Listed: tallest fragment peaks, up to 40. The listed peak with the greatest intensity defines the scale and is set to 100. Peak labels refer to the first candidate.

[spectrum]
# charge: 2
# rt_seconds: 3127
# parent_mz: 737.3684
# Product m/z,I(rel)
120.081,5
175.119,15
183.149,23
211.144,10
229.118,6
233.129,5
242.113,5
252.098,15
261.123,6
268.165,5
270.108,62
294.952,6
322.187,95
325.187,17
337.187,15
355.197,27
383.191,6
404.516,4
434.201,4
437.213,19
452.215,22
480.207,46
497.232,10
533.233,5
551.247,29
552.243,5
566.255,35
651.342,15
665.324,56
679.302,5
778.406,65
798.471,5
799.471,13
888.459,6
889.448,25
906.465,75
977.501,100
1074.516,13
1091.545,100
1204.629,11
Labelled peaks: 175.119 -> y1 +R | 322.187 -> y2 +F | 437.213 -> y3 +D | 566.255 -> y4 +E | 665.324 -> y5 +V | 778.406 -> y6 +L | 906.465 -> y7 +Q | 977.501 -> y8 +A | 1091.545 -> y9 +N | 1204.629 -> y10 +L | 651.342 -> y11²⁺ +P | 270.108 -> b3 +DGP | 383.191 -> b4 +L | 497.232 -> b5 +N | 888.459 -> y7-H2O | 1074.516 -> y9-NH3 | 252.098 -> b3-H2O | 480.207 -> b5-NH3 | 551.247 -> b6-NH3 | 679.302 -> b7-NH3 | 242.113 -> a3 | 355.197 -> a4 | 183.149 -> internal-PL-CO | 211.144 -> internal-PL | 229.118 -> internal-VE | 268.165 -> internal-GPL | 325.187 -> internal-PLN | 120.081 -> Imm-F
Plausible peptides:
  DGPLNAQLVEDFR [near certain, 99%]
Mods: none | Formula: C64H100N18O22 | Precursor error: -2.5 ppm | Intensity explained: 88% | Cleavages seen: 11 of 12 | Protein: Fatty acid desaturase 3 (FADS3, Q9Y5Q0) | Protein positions: 104-116 | Residues the ladder does not order: D1-G2

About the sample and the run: The sample under study is from Homo sapiens. The spectra were recorded with HCD fragmentation.